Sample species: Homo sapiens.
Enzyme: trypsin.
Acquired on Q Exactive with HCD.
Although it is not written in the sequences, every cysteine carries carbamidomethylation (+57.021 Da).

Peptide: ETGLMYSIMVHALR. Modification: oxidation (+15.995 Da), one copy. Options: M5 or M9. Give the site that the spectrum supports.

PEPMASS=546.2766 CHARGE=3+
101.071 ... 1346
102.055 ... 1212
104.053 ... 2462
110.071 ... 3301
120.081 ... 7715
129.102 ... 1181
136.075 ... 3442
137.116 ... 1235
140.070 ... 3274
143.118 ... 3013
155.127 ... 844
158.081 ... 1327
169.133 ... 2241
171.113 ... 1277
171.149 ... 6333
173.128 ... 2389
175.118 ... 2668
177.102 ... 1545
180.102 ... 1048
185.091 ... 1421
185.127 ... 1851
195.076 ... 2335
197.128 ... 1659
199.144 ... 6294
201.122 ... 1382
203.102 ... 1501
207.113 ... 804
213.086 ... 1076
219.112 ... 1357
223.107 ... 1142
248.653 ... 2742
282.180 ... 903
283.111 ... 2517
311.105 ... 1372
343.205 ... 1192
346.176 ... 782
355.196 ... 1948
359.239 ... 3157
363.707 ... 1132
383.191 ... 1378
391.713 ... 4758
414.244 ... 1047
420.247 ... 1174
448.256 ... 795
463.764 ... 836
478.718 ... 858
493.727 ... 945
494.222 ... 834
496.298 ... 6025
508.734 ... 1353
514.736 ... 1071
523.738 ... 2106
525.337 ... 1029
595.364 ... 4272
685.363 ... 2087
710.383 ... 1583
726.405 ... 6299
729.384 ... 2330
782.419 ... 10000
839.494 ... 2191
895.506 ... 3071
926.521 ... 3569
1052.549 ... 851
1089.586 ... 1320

The modification is located at M5, i.e. ETGLM(ox)YSIMVHALR. There is a fit between y6 at 726.405, y7 at 839.494 and y8 at 926.521 and M5, and none between y6 at 726.405, y7 at 839.494 and y8 at 926.521 and M9.

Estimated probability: 99%
Annotated peaks:
mz,ion
102.055,a1
104.053,M immonium
110.071,H immonium
136.075,Y immonium
175.118,y1
203.102,a2
213.086,b2-H2O
248.653,y4^2
355.196,y6-NH3^2
359.239,y3
363.707,y6^2
383.191,b4-H2O
420.247,y7^2
463.764,y8^2
496.298,y4
595.364,y5
726.405,y6
839.494,y7
926.521,y8
1089.586,y9